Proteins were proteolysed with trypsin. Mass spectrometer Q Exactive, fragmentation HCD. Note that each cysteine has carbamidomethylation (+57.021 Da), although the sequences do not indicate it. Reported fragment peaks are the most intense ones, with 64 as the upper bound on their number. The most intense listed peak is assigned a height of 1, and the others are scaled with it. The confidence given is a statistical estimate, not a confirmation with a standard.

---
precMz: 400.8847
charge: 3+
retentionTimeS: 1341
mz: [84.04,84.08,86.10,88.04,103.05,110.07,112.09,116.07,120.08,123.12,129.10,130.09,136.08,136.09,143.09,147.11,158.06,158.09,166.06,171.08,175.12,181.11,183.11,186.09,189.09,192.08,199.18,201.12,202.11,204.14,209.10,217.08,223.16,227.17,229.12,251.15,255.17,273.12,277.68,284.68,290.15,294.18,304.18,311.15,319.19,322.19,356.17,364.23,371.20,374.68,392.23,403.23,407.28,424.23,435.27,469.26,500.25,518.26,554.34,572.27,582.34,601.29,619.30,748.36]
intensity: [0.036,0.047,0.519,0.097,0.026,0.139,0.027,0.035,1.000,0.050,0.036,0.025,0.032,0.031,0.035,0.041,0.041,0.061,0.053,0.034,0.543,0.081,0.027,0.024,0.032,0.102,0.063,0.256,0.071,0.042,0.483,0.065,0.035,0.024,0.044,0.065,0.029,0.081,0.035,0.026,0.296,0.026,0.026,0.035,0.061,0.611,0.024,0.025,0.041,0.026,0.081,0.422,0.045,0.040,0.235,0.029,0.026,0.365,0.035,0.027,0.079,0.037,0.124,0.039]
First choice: AHLLFTDLDR
Chance of being right: 0.95
Other possibilities: none found
Modifications: none
Chemical formula: C54H85N15O16
Theoretical neutral mass: 1199.6299 Da
Error: +2.0 ppm
Backbone bonds with an ion: 8 of 9
Neutral mass: 1199.632 Da
Order not shown by the fragments: A1-H2
Fragment ions:
86.10 → Imm-L/I
88.04 → Imm-D
110.07 → Imm-H
112.09 → Imm-R-NH3
120.08 → Imm-F
158.09 → y(1)-NH3
175.12 → y(1)
181.11 → a(2)
189.09 → internal-TD-CO
199.18 → internal-LL-CO
201.12 → internal-DL-CO
209.10 → b(2)
217.08 → internal-TD
223.16 → internal-HL-CO
227.17 → internal-LL
229.12 → internal-DL
251.15 → internal-HL
273.12 → y(2)-NH3
290.15 → y(2)
304.18 → b(3)-H2O
322.19 → b(3)
364.23 → internal-HLL
374.68 → y(6)-H2O++
403.23 → y(3)
407.28 → a(4)
435.27 → b(4)
500.25 → y(4)-H2O
518.26 → y(4)
554.34 → a(5)
582.34 → b(5)
601.29 → y(5)-H2O
619.30 → y(5)
748.36 → y(6)-H2O